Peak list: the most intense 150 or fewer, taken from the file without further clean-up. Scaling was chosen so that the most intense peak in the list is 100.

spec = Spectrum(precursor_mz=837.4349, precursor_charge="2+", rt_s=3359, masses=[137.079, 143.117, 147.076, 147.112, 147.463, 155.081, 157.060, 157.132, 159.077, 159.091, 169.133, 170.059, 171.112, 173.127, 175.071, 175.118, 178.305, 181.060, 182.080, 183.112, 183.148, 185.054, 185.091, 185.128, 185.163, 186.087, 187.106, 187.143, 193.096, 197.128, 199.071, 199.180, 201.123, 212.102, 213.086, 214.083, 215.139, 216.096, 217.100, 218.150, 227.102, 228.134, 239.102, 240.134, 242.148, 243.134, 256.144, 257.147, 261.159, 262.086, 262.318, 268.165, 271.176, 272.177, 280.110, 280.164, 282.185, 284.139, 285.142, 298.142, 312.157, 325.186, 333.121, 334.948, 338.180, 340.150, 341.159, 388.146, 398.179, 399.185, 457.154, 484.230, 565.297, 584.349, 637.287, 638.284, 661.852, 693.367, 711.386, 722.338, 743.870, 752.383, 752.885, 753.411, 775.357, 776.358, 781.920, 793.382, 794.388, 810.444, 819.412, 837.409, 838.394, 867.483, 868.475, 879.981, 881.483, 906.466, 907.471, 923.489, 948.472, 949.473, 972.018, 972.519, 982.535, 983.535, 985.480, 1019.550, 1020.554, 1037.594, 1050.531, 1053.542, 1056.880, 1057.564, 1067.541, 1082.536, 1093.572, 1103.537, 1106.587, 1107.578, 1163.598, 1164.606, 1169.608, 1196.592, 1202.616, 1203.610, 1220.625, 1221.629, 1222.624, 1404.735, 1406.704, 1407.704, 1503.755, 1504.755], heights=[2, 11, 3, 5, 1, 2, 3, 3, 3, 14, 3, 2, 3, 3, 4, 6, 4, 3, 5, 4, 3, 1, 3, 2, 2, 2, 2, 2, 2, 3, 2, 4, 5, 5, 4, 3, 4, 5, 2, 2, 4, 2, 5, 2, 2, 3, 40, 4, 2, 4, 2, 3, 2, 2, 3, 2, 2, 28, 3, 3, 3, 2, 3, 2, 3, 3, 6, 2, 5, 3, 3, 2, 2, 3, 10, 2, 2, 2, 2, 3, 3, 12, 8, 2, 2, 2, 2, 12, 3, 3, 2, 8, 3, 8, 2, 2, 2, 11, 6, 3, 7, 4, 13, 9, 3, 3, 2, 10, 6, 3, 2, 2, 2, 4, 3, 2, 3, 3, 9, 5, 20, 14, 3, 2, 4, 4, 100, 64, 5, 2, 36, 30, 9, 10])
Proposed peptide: GIPWGGSLLRPEATGY (confidence 99%)
Mods: none | Theoretical neutral mass: 1672.8573 Da | Precursor error: -1.2 ppm | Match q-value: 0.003 | Neutral mass: 1672.855 Da | Specificity: one end was not made by the enzyme
Marked peaks: 1220.625 = y12; 1221.629 = y12 isotope; 256.144 = internal-PW-CO; 1406.704 = y13; 1407.704 = y13 isotope; 284.139 = internal-PW; 1163.598 = y11; 1164.606 = y11 isotope; 159.091 = W immonium; 793.382 = y7; 752.383 = y14++; 906.466 = y8; 143.117 = a2; 1504.755 = y14 isotope; 637.287 = y6; 1019.550 = y9; 1106.587 = y10; 1503.755 = y14; 752.885 = y14++ isotope; 1020.554 = y9 isotope; 341.159 = internal-PWG; 907.471 = y8 isotope; 398.179 = internal-PWGG; 201.123 = internal-SL; 239.102 = y2; 182.080 = y1; 1222.624 = y12 2nd isotope; 1202.616 = y12-H2O; 257.147 = internal-PW-CO isotope; 227.102 = internal-PE; 1203.610 = y12-H2O isotope; 183.112 = internal-SL-H2O; 171.112 = b2; 743.870 = y14-NH3++; 173.127 = internal-SL-CO; 399.185 = internal-PEAT; 285.142 = internal-PW isotope; 1037.594 = b10; 340.150 = y3; 794.388 = y7 isotope; 159.077 = internal-TG; 268.165 = b3; 881.483 = b9; 776.358 = y7-NH3

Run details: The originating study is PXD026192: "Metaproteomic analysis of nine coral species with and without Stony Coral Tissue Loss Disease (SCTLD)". Sample conditions: organism: Dichocoenia stokesii; material: coral nubbin (tissue with skeleton). The enzyme used for digestion was trypsin. MS used: Orbitrap Fusion Lumos.